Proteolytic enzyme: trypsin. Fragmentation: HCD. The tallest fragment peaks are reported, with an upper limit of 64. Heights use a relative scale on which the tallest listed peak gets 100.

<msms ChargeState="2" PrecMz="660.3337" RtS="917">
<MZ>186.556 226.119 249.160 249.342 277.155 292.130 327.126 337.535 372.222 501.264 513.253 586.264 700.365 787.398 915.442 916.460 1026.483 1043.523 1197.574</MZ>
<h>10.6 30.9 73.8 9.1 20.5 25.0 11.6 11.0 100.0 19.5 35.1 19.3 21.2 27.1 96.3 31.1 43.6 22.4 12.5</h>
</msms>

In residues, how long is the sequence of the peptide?
Residue count: 12.

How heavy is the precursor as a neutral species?
The expression (m/z − 1.00728) × 2 evaluates to 1318.653 Da.

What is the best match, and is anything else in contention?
{"IYQGASAQEPQK": "99%"}

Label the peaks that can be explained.
226.119 -> internal-PQ | 249.160 -> a2 | 277.155 -> b2 | 292.130 -> internal-YQ | 372.222 -> y3 | 501.264 -> y4 | 513.253 -> y10-H2O²⁺ | 700.365 -> y6 | 787.398 -> y7 | 915.442 -> y9 | 1026.483 -> y10-NH3 | 1043.523 -> y10

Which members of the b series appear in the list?
b2.

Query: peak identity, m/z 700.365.
The peak at m/z 700.365 is y6: the last 6 residues (AQEPQK), charge 1+.